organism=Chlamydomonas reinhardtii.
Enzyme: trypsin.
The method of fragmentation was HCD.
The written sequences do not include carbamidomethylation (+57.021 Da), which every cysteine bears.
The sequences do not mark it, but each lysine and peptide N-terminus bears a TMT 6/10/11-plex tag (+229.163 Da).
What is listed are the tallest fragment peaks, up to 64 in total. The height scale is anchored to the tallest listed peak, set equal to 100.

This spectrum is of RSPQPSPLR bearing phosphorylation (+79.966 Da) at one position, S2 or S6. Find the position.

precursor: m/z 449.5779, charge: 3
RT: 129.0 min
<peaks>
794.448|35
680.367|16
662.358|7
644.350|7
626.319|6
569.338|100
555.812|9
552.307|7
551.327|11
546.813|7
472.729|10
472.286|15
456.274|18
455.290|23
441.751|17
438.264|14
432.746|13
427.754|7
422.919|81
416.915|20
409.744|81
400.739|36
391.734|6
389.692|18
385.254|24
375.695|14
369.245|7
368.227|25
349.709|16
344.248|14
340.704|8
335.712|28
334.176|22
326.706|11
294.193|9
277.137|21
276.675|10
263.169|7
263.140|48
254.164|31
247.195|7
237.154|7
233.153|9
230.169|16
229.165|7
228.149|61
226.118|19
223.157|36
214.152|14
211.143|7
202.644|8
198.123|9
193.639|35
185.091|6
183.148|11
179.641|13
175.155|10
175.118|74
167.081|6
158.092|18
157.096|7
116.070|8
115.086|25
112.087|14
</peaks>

Putting the modification on S2 matches b(2)^2+ at 277.137, y(5) at 569.338 and y(7) at 794.448; putting it on S6 does not. Site assignment: S2 (RS(+79.97)PQPSPLR).

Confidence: 99%
Annotated peaks:
y(5): 569.338
y(1): 175.118
b(2)-H3PO4^2+: 228.149
b(1)^2+: 193.639
y(7): 794.448
y(3)-NH3: 368.227
y(3): 385.254
b(2)-H3PO4: 455.290
b(2)^2+: 277.137
precursor-H3PO4^3+: 416.915
internal PQ: 226.118
y(1)-NH3: 158.092
b(4)^2+: 389.692
y(6)-NH3: 680.367
cleaved tag: 230.169
y(4): 472.286
imm(R-NH3): 112.087
b(6)-H3PO4^2+: 432.746
y(5)-H2O: 551.327
internal PL-CO: 183.148
b(6)-H2O^2+: 472.729
b(3)-H3PO4^2+: 276.675
internal PQ-CO: 198.123
b(4)-H3PO4^2+: 340.704
internal PL: 211.143
y(5)-NH3: 552.307
internal PS-CO: 157.096
internal PS: 185.091
internal PS-H2O: 167.081